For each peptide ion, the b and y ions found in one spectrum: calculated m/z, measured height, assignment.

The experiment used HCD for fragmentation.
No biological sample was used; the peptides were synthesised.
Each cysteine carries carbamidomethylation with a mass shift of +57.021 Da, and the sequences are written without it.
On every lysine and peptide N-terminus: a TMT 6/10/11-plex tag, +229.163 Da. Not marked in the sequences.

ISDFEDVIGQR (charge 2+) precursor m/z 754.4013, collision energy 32
175.119 33 y1
303.178 3 y2
343.254 43 b1
360.199 10 y3
430.286 10 b2
473.283 7 y4
545.313 73 b3
572.352 93 y5
687.378 17 y6
692.382 10 b4
816.421 7 y7
821.424 17 b5
936.451 100 b6
963.489 60 y8
1035.520 40 b7
1078.516 10 y9
1148.604 23 b8
1165.548 50 y10
1205.625 10 b9
1333.684 13 b10

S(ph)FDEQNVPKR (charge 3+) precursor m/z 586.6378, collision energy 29
175.119 12 y1
315.218 9 y3²⁺
364.753 6 y4²⁺
397.169 12 b1
421.774 4 y5²⁺
485.803 35 y6²⁺
550.325 100 y7²⁺
607.838 8 y8²⁺
629.430 4 y3
659.264 19 b3
681.372 20 y9²⁺
788.307 6 b4
792.397 3 b9²⁺
916.365 2 b5
1030.408 4 b6

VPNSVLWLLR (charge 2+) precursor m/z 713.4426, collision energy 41
175.119 45 y1
288.203 7 y2
329.239 67 b1
401.287 5 y3
426.291 2 b2
540.334 5 b3
587.366 10 y4
627.366 15 b4
700.450 9 y5
726.435 24 b5
799.519 6 y6
839.519 32 b6
886.551 8 y7
1000.594 9 y8
1025.598 7 b7
1097.647 100 y9
1138.682 2 b8

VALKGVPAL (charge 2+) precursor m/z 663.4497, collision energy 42
203.139 7 y2
300.192 26 y3
329.239 34 b1
399.260 1 y4
400.276 40 b2
435.812 22 b4²⁺
463.815 10 y7²⁺
464.323 100 b5²⁺
513.360 28 b3
513.857 88 b6²⁺
562.384 3 b7²⁺
597.902 10 b8²⁺
813.540 6 y6
926.624 3 y7
927.639 23 b5
997.661 7 y8
1026.708 7 b6

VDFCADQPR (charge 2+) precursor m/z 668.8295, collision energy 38
175.119 77 y1
272.172 100 y2
329.239 11 b1
400.230 44 y3
444.266 23 b2
515.257 2 y4
586.294 2 y5
591.334 5 b3
751.365 5 b4
822.402 3 b5
893.393 9 y7
1008.420 5 y8
1162.540 3 b8

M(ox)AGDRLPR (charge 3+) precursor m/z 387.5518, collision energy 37
136.589 5 y2²⁺
175.119 72 y1
193.132 2 y3²⁺
271.182 100 y4²⁺
272.172 81 y2
328.696 7 y5²⁺
357.206 53 y6²⁺
377.206 10 b1
385.256 45 y3
388.700 9 b5²⁺
392.725 90 y7²⁺
448.243 5 b2
541.357 3 y4
776.392 4 b5
784.442 4 y7

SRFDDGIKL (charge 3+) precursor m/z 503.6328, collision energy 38
132.102 5 y1
237.155 11 b2²⁺
310.690 2 b3²⁺
317.202 2 b1
368.203 89 b4²⁺
425.716 100 b5²⁺
454.227 9 b6²⁺
473.303 2 b2
489.360 54 y2
510.769 6 b7²⁺
596.848 3 y8²⁺
602.444 6 y3
659.465 54 y4
735.399 4 b4
774.492 21 y5
850.426 7 b5
907.447 2 b6
1020.531 5 b7
1036.588 2 y7